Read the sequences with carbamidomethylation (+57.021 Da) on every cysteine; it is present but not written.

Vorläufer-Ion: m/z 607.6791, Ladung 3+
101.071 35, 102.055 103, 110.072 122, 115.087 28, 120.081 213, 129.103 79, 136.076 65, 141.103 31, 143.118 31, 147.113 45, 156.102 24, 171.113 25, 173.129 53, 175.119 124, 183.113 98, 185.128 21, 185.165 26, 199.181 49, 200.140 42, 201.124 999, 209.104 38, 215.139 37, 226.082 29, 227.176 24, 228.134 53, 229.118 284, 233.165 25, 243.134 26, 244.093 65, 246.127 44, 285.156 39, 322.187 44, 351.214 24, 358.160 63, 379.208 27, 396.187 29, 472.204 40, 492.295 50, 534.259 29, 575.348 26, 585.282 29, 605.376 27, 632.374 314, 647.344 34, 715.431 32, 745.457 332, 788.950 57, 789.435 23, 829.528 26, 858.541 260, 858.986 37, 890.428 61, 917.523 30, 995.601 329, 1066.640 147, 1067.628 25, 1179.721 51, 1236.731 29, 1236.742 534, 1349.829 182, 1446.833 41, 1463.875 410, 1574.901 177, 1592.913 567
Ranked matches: {"DLENLGLAHLIGSSLLR": "confident, 99%"}
Modified residues: none; Elemental formula: C80H137N23O25; Theoretical neutral mass: 1820.0156 Da; Precursor error: -0.1 ppm; Intensity explained: 82%; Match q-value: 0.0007; Precursor neutral mass: 1820.015 Da; Residues the ladder does not order: D1-L2, S13-L16
Fragment assignments:
175.119 → y1
575.348 → y5
632.374 → y6
745.457 → y7
858.541 → y8
995.601 → y9
1066.640 → y10
1179.721 → y11
1236.742 → y12
1349.829 → y13
1463.875 → y14
1592.913 → y15
229.118 → b2
358.160 → b3
472.204 → b4
585.282 → b5
1446.833 → y14-NH3
1574.901 → y15-H2O
201.124 → a2
143.118 → internal LG-CO
171.113 → internal LG
185.128 → internal LA
199.181 → internal LI-CO
200.140 → internal NL-CO
209.104 → internal AH
215.139 → internal LE-CO
226.082 → internal EN-H2O
227.176 → internal LI
228.134 → internal NL
243.134 → internal LE
244.093 → internal EN
285.156 → internal NLG
322.187 → internal LAH
379.208 → internal GLAH
102.055 → imm. E
110.072 → imm. H

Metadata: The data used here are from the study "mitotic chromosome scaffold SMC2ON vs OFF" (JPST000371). The biological source of the sample is Gallus gallus. Experimental condition: material: mitotic chromosome scaffold; silac mix: SMC2 on versus SMC2 off. The digest was prepared with trypsin. Which instrument? LTQ Orbitrap Velos.